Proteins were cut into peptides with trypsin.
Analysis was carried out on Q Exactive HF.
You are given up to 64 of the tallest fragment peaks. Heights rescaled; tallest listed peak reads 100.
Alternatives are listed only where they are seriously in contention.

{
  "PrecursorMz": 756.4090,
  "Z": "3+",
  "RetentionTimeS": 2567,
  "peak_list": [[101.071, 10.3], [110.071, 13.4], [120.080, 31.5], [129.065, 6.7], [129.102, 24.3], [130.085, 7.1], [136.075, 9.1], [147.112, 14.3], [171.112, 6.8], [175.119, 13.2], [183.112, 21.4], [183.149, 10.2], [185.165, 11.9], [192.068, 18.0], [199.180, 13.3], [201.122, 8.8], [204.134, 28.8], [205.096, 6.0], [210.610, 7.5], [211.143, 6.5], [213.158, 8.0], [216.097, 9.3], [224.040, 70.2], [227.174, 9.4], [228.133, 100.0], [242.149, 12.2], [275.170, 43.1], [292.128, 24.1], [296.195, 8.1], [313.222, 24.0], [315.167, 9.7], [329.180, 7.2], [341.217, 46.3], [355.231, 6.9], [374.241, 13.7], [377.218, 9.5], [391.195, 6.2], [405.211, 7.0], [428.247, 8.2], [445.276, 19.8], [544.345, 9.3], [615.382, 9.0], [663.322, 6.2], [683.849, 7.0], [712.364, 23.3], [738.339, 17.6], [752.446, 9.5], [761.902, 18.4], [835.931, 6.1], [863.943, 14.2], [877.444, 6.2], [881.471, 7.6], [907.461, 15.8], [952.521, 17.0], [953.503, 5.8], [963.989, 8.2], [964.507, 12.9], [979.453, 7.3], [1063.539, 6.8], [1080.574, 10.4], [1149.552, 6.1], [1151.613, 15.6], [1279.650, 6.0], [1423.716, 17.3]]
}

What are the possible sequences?
GAVILSGFVGSQAQAEHAVAVAGK
Conf.: near certain

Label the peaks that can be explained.
147.112 → y1
204.134 → y2
275.170 → y3
374.241 → y4
445.276 → y5
544.345 → y6
615.382 → y7
752.446 → y8
881.471 → y9
952.521 → y10
1080.574 → y11
1151.613 → y12
683.849 → y14++
1423.716 → y15
712.364 → y15++
761.902 → y16++
863.943 → y18++
907.461 → y19++
129.065 → b2
228.133 → b3
341.217 → b4
129.102 → y1-H2O
130.085 → y1-NH3
428.247 → y5-NH3
1063.539 → y11-NH3
101.071 → a2
313.222 → a4
171.112 → int AV
183.112 → int LS-H2O
185.165 → int VI-CO
199.180 → int IL-CO
201.122 → int LS
205.096 → int GF
213.158 → int VI
216.097 → int SQ
227.174 → int IL
242.149 → int AVA
292.128 → int SGF
391.195 → int SGFV
405.211 → int LSGF
110.071 → imm(H)
120.080 → imm(F)

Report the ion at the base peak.
m/z 228.133 is due to b3, that is, the first 3 residues (GAV), charge 1+.

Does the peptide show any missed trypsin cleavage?
It has none.